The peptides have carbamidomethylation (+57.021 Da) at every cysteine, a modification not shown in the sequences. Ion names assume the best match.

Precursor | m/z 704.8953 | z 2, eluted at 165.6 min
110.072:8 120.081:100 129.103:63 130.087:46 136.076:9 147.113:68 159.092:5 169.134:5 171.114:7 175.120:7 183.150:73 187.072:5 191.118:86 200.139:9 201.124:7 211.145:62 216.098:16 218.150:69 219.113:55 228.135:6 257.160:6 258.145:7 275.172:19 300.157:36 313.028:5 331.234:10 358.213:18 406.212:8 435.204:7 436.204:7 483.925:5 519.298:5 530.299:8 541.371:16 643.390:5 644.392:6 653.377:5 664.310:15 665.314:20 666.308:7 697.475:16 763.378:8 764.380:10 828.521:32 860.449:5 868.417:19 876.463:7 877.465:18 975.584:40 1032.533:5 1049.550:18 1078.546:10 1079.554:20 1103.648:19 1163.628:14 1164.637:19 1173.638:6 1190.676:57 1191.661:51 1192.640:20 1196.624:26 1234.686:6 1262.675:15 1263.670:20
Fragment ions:
y1 +K 147.11
y2 +A 218.15
y3 +I 331.23
y5 +PL 541.37
y6 +R 697.48
y7 +M 828.52
y8 +F 975.58
y9 +Q 1103.65
y10 +S 1190.68
b2 +AF 219.11
b7 868.42
b9 +PL 1078.55
b11 +IA 1262.68
y1-H2O 129.10
y1-NH3 130.09
y2-H2O 200.14
y2-NH3 201.12
b10-H2O 1173.64
a2 191.12
a11 1234.69
PL-CO internal 183.15
PL internal 211.15
SQ internal 216.10
Imm-F 120.08
b11 13C 1263.67
Peptide matches: {"AFSQFMRPLIAK": "near certain"}
Mods: none
Molecular formula: C66H105N17O15S
Theoretical neutral mass: 1407.7697 Da
Source protein: Chromodomain-helicase-DNA-binding protein 3 (CHD3, Q12873)
Residues: 164-175
Protein's organism: Homo sapiens
Measured neutral mass: 1407.776 Da
Order taken from the database: A1-F2, P8-L9

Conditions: The sample was taken from Homo sapiens. Sample conditions: strain: HEK293T; material: cells; method: Q Exactive, data-dependent MS/MS. Proteins were subjected to digestion with trypsin. The experiment used HCD for fragmentation.